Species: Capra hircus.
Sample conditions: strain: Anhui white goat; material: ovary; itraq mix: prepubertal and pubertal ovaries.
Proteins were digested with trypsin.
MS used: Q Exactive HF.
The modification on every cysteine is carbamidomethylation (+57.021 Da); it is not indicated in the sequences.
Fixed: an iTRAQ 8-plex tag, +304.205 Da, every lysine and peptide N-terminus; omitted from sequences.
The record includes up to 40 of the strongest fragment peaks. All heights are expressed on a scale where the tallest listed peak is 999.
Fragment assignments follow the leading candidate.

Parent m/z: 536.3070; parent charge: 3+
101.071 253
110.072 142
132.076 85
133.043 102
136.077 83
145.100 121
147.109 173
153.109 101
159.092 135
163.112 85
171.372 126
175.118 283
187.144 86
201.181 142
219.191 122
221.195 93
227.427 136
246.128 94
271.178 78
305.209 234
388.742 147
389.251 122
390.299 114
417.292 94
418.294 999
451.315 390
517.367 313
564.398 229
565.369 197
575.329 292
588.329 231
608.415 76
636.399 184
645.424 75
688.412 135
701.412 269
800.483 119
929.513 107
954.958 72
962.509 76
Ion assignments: 175.118 y1 +R, 389.251 y3 +TL, 575.329 y4 +W, 688.412 y5 +L, 418.294 b1 +L, 517.367 b2 +V, 645.424 b3 +Q, 271.178 y2-NH3, 390.299 a1, 101.071 imm. Q, 133.043 imm. C(cam), 159.092 imm. W
Call: LVQNCLWTLR (very high, 99%)
PTMs: only the fixed ones; Formula: C65[13C]7H119N20[15N]O18S; Mass error: +1.5 ppm; Share of listed intensity explained: 42%; Measured neutral mass: 1605.899 Da; Order not shown by the fragments: N4-C5, T8-L9